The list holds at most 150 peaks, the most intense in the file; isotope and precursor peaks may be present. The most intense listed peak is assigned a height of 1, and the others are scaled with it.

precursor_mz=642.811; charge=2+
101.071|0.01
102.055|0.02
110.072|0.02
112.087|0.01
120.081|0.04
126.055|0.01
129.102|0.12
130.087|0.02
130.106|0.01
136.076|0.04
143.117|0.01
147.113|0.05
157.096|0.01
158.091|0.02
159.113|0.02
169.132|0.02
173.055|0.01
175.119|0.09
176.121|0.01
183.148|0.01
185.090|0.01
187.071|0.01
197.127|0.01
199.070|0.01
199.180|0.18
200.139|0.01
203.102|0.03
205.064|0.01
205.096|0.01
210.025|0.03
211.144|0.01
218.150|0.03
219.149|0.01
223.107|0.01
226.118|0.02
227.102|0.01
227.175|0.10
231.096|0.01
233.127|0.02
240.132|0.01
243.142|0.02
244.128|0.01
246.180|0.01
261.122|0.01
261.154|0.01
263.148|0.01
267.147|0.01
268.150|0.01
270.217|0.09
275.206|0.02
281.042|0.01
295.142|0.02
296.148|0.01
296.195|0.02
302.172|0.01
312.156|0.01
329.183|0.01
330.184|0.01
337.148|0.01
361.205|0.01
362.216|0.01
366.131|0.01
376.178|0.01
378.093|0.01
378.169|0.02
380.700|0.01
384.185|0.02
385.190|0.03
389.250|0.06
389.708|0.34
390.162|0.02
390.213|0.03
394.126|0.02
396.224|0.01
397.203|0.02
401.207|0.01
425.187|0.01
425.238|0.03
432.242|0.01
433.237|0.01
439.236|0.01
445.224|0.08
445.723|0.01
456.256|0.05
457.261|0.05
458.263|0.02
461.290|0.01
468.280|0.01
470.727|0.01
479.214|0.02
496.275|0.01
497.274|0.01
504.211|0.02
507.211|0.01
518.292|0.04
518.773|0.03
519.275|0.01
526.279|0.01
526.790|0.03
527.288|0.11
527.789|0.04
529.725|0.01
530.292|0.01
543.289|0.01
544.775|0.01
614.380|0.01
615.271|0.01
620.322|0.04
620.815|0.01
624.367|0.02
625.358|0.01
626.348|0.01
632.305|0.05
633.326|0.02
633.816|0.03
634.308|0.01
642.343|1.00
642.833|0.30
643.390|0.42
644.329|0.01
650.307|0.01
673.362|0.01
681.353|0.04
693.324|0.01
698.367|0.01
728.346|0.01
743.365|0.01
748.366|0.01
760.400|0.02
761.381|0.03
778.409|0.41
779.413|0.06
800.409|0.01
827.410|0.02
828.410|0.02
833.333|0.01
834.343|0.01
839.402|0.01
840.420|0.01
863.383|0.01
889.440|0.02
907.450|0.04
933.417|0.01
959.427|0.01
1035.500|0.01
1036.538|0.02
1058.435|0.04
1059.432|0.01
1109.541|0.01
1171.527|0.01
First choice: LLC(triox)EPYENKK - 0.90
Modified residues: trioxidation on C3 | Molecular formula: C55H89N13O20S | Organism: Mus musculus | Residues whose order the peaks leave open: none
Identified fragments:
* 147.11 = y1
* 275.21 = y2
* 389.25 = y3
* 518.29 = y4
* 681.35 = y5
* 778.41 = y6
* 389.71 = y6^2
* 907.45 = y7
* 1058.44 = y8
* 529.73 = y8^2
* 1171.53 = y9
* 227.18 = b2
* 378.17 = b3
* 507.21 = b4
* 129.10 = y1-H2O
* 130.09 = y1-NH3
* 760.40 = y6-H2O
* 761.38 = y6-NH3
* 380.70 = y6-H2O^2
* 889.44 = y7-H2O
* 445.22 = y7-H2O^2
* 199.18 = a2
* 479.21 = a4
* 227.10 = int. EP
* 233.13 = int. PY-CO
* 243.14 = int. NK
* 261.12 = int. PY
* 281.04 = int. C(triox)E
* 378.09 = int. C(triox)EP
* 390.16 = int. EPY
* 394.13 = int. LC(triox)E
* 504.21 = int. PYEN
* 632.31 = int. PYENK
* 102.06 = Imm-E
* 136.08 = Imm-Y
* 130.11 = y1-H2O+i
* 390.21 = y6^2+i
* 445.72 = y7-H2O^2+i
* 779.41 = y6+i
* 1059.43 = y8+i

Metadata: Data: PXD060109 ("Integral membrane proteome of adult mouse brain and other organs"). Sample origin: Mus musculus. Conditions of this sample: genotype: wild type; material: kidney; extract: integral membrane fraction (carbonate-extracted); time: adult. Enzymatic digestion was performed using trypsin.